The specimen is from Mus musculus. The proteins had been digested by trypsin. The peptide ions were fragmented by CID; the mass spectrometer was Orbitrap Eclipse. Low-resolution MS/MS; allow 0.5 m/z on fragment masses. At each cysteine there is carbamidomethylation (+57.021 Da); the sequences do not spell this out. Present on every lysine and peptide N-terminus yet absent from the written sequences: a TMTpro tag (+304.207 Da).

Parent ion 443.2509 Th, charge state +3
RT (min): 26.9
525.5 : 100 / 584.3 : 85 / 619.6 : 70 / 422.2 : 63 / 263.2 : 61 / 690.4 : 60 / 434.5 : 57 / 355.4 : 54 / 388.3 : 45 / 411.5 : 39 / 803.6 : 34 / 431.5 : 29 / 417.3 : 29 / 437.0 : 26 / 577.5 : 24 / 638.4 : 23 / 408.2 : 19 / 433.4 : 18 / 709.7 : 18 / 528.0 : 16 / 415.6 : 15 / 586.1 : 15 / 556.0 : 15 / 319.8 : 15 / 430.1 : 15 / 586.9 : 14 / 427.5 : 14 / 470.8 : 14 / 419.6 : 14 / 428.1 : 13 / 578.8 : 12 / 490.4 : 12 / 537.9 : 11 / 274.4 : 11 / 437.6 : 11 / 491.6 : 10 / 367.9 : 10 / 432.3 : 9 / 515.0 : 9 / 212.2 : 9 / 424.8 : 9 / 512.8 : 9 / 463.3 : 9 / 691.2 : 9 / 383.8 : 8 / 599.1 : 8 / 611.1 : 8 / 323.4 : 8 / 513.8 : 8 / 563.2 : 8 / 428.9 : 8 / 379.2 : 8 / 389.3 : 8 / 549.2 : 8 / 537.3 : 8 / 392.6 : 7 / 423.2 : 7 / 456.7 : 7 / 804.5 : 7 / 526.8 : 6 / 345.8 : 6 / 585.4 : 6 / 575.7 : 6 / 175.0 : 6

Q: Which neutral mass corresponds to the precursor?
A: By the relation M = (m/z − 1.00728) × 3, M is 1326.731 Da.

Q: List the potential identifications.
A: QGEALHNVR (99%)

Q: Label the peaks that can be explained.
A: y4++ (263.2), y2 (274.4), y5++ (319.8), b4++ (345.8), y6++ (355.4), y3 (388.3), y3 isotope (389.3), b1 (433.4), precursor-H2O+++ (437.6), b6++ (470.8), b2 (490.4), y4 (525.5), b7++ (528.0), b8++ (577.5), b3 (619.6), y5 (638.4), b4 (690.4), b4 isotope (691.2), y6 (709.7), b5 (803.6), b5 isotope (804.5)